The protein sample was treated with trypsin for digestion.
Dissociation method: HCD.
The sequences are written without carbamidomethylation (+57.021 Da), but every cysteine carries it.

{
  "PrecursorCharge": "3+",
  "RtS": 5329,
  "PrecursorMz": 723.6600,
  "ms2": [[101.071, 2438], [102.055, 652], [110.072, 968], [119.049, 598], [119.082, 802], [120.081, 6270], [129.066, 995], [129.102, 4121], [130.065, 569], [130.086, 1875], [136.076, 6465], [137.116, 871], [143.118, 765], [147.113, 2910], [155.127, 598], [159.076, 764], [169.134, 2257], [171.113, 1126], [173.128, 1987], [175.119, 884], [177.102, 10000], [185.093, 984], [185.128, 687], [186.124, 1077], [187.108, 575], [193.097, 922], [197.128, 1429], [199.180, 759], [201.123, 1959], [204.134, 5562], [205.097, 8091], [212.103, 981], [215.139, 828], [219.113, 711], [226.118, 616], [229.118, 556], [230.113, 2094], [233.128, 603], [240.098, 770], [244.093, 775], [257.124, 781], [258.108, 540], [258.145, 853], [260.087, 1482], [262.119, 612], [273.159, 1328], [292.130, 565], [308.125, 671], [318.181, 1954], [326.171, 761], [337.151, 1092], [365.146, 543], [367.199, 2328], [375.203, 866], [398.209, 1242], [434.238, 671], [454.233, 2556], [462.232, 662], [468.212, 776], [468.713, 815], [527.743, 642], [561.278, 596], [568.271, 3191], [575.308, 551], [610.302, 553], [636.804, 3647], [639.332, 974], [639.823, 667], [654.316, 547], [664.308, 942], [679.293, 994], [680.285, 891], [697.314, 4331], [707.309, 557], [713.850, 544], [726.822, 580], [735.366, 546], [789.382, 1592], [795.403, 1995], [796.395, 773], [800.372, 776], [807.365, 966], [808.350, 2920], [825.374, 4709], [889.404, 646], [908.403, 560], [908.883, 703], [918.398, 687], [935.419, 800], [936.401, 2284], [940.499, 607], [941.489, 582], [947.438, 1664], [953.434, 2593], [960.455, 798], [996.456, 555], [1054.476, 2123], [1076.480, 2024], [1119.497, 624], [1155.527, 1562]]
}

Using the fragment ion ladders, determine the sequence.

Neutral mass 2167.958 Da (precursor m/z 723.6600, 3+).

Series: y; read from: C-terminus; start: water plus a proton (19.018):
y1 147.113: +128.095 = K
y2 204.134: +57.021 = G
y3 367.199: +163.065 = Y
y4 454.233: +87.034 = S
y5 568.271: +114.038 = N
y6 697.314: +129.043 = E
y7 825.374: +128.060 = Q
y8 953.434: +128.060 = Q
y9 1054.476: +101.042 = T
y10 1155.527: +101.051 = T
MH+ minus the last y ion: 1013.44 = a stretch that the mass alone does not identify

b ladder from the N-terminus, baseline proton = 1.007:
b2 205.097: +204.090 = a mass that would fit F + G
b3 318.181: +113.084 = L/I
b4 375.203: +57.022 = G
b5 462.232: +87.029 = S

Joining the ladders at b 462.232 and y 1155.527: 552.21 = a stretch that the mass alone does not identify

Reading, N- to C-terminus: [204.090]LGS[552.21]TTQQENSYGK (unresolved stretches are given as masses). L is written for L/I.

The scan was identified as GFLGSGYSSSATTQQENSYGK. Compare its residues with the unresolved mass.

204.090 Da is GF, whose residues add up to 204.090.
552.21 Da is GYSSSA, whose residues add up to 552.218.
Its calculated mass is 2167.966 Da, and the precursor gives 2167.958.

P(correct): 0.99
Marked peaks:
mz,ion
101.071,imm Q
102.055,imm E
120.081,imm F
129.102,y1-H2O
130.086,y1-NH3
136.076,imm Y
143.118,LG-CO internal
147.113,y1
159.076,SA internal
171.113,LG internal
177.102,a2
186.124,y2-H2O
187.108,y2-NH3
204.134,y2
205.097,b2
212.103,TQ-H2O internal
230.113,TQ internal
240.098,QE-H2O internal
244.093,EN internal
257.124,QQ internal
258.108,QE internal
258.145,LGS internal
308.125,SGY internal
318.181,b3
365.146,NSY internal
367.199,y3
375.203,b4
434.238,a5
454.233,y4
462.232,b5
468.212,y8-H2O++
468.713,y8-H2O++ iso1
527.743,y9++
568.271,y5
664.308,b7-H2O
680.285,y6-NH3
697.314,y6
807.365,y7-H2O
808.350,y7-NH3
825.374,y7
935.419,y8-H2O
936.401,y8-NH3
953.434,y8
1054.476,y9
1155.527,y10